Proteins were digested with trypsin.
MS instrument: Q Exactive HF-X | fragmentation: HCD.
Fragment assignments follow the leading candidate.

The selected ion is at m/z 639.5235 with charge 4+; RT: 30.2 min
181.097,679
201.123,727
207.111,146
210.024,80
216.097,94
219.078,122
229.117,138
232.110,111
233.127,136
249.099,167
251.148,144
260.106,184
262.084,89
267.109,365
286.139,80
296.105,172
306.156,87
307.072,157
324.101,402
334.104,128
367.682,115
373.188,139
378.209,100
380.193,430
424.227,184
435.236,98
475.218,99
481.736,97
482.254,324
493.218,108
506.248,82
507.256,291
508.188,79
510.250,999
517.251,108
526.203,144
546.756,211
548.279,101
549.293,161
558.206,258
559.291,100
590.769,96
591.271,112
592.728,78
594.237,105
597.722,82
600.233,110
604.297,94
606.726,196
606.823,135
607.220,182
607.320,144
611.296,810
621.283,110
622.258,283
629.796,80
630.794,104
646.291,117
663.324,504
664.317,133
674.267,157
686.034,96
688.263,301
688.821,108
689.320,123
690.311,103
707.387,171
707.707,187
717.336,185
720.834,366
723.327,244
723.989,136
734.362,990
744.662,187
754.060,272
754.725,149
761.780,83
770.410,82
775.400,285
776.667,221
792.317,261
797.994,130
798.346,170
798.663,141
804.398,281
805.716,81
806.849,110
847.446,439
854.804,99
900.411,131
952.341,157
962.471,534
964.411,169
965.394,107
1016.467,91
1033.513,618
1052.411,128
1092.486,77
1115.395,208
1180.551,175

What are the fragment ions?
{"a2": 296.105, "b2": 324.101, "internal-M(ox)AD": 334.104, "y6(2+)": 367.682, "y7(2+)": 424.227, "y3": 435.236, "y8(2+)": 481.736, "y9(2+)": 517.251, "b9(2+)": 558.206, "y10(2+)": 590.769, "y10(2+) M+1": 591.271, "b10-18(2+)": 597.722, "b10(2+)": 606.726, "y5-17": 646.291, "y5": 663.324, "b11(2+)": 688.263, "y6-17": 717.336, "y12(2+)": 720.834, "y6": 734.362, "y19(3+)": 744.662, "b12(2+)": 761.780, "y20(3+)": 797.994, "y14-17(2+)": 798.346, "y14(2+)": 806.849, "y7": 847.446, "b14(2+)": 854.804, "y8": 962.471, "y9-17": 1016.467, "y9": 1033.513, "b18-17(2+)": 1052.411, "b9": 1115.395, "y10": 1180.551}

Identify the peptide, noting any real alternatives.
1. YC(cam)TNM(ox)EKGDPYM(ox)ADIANNC(cam)KK: 99%

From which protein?
Photosystem II 11 kDa protein (PSB, D8LJ72), residues 119 to 139.

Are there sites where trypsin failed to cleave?
2, namely after K7 and K20.